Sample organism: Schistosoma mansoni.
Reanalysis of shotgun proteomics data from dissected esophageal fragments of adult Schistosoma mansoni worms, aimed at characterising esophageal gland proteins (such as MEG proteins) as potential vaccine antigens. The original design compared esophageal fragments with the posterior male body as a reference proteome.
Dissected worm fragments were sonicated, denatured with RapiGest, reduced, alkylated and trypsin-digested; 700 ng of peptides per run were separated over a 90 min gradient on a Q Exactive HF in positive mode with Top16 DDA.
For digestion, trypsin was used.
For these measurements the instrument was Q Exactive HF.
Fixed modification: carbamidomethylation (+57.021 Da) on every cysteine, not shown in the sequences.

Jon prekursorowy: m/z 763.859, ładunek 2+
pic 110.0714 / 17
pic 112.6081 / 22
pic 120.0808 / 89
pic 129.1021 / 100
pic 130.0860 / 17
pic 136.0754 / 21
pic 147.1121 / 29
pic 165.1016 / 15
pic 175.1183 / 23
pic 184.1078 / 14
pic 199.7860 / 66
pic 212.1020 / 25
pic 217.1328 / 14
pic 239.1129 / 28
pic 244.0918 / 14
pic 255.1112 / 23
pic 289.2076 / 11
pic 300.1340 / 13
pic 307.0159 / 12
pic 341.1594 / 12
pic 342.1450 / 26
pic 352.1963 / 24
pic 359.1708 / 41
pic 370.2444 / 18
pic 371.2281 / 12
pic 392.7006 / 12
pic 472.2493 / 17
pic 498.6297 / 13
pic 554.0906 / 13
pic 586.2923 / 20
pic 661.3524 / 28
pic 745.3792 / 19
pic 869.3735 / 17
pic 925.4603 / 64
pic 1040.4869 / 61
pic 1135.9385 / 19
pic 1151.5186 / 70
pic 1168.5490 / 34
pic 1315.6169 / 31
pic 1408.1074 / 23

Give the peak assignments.
y1 at 147.1121; y6 at 661.3524; y8 at 925.4603; y9 at 1040.4869; y10 at 1168.5490; y11 at 1315.6169; b2 at 212.1020; b3 at 359.1708; y1-H2O at 129.1021; y1-NH3 at 130.0860; y3-H2O at 370.2444; y3-NH3 at 371.2281; y7-NH3 at 745.3792; y10-NH3 at 1151.5186; b3-H2O at 341.1594; b3-NH3 at 342.1450; a2 at 184.1078; internal-QD at 244.0918; imm. F at 120.0808; imm. Y at 136.0754

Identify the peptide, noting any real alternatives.
1. NPFQDYTTGDQLK (near certain, 99%)

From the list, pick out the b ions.
b2 and b3.

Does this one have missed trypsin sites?
There are none.

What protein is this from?
LanC-like protein 3 (A0A3Q0KU77), residues 12 to 24.